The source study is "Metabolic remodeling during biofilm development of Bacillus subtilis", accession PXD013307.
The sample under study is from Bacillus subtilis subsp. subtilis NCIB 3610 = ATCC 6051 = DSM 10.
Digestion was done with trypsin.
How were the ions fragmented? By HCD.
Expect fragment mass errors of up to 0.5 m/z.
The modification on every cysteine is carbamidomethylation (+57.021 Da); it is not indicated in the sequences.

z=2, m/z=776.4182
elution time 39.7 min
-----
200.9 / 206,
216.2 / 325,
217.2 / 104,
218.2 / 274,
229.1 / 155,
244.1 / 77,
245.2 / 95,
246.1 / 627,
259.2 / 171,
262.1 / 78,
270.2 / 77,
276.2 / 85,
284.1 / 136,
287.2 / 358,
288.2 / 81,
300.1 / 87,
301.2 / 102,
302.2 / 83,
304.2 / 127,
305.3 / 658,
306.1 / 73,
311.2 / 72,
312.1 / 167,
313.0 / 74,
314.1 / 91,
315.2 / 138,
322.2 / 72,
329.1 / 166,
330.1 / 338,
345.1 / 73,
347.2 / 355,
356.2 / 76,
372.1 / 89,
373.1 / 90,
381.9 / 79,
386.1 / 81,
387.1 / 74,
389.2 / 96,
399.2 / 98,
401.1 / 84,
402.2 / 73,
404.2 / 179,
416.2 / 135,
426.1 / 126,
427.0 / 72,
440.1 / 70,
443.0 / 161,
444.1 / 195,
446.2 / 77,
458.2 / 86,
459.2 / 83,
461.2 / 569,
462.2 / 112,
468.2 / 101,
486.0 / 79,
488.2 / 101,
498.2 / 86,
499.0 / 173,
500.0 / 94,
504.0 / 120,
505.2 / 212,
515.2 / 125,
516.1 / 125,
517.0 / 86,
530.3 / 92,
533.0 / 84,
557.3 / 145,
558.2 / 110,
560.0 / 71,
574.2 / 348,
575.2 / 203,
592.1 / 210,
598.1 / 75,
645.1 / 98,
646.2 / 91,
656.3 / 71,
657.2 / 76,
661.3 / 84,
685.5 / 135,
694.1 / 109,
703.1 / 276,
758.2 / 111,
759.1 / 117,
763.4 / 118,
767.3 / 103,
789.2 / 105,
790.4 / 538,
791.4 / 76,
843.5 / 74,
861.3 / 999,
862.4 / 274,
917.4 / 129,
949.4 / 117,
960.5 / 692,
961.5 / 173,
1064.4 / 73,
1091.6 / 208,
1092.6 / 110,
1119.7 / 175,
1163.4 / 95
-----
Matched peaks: y2 or a2 276.2, b2-NH3 287.2, b2 304.2, y3 389.2, b3-NH3 416.2, y4 488.2, y12^2 703.1, y6 763.4, prec-H2O^2 767.3, b7 789.2, b8 917.4, y8 949.4, b9 1064.4, y10 1119.7, b10 1163.4
Suggested sequence: FREGLGEQFVLTR (prob. 0.99)
Modifications: none | Elemental formula: C70H110N20O20 | Monoisotopic mass: 1550.8205 Da | Precursor mass error: +0.9 ppm | Explained intensity: 13% | Protein match: Transcriptional regulator MraZ (mraZ, P55343) | Location: 22-34